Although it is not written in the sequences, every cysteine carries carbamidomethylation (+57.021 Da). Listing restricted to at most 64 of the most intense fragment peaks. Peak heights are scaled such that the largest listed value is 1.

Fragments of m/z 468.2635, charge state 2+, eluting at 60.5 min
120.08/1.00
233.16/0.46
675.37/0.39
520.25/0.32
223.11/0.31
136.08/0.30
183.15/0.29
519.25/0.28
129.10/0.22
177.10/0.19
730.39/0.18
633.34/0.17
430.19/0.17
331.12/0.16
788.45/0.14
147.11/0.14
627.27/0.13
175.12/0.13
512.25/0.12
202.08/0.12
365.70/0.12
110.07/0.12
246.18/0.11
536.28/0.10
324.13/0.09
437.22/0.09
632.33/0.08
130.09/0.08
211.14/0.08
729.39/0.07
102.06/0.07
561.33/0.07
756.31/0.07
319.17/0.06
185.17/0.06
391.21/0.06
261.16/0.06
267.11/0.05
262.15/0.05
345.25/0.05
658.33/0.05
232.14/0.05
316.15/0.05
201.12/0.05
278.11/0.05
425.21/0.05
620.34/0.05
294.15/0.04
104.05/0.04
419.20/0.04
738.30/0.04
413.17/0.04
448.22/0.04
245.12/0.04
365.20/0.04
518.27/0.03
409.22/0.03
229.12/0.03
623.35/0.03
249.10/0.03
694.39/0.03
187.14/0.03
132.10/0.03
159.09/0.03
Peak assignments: imm(E) = 102.06, imm(F) = 120.08, y1-H2O = 129.10, y1-NH3 = 130.09, y1 = 147.11, a2 = 233.16, y2 = 246.18, b2 = 261.16, internal SEV = 316.15, internal NSE = 331.12, y3 = 345.25, internal NSEV = 430.19, y5 = 561.33, y6-NH3 = 658.33, y6 = 675.37, y7 = 788.45
Call: FLNSEVVK (low, 50%); or FINSEVVK (low, 50%)
Mass alone cannot separate the I and L versions.
Likely interfering peptide: EHGIVLEDSYSR/3 at m/z 468.90, with y1 = 175.12, y2 = 262.15, b2 = 267.11, b3 = 324.13, y3 = 425.21, b4 = 437.22, y4 = 512.25, b5 = 536.28, y5 = 627.27, y6 = 756.31

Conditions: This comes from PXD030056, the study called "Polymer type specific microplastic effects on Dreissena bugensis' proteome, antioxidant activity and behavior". Organism of origin: Dreissena rostriformis bugensis. Conditions of this sample: material: digestive gland. enzyme=trypsin. The peptides were measured on Q Exactive HF-X.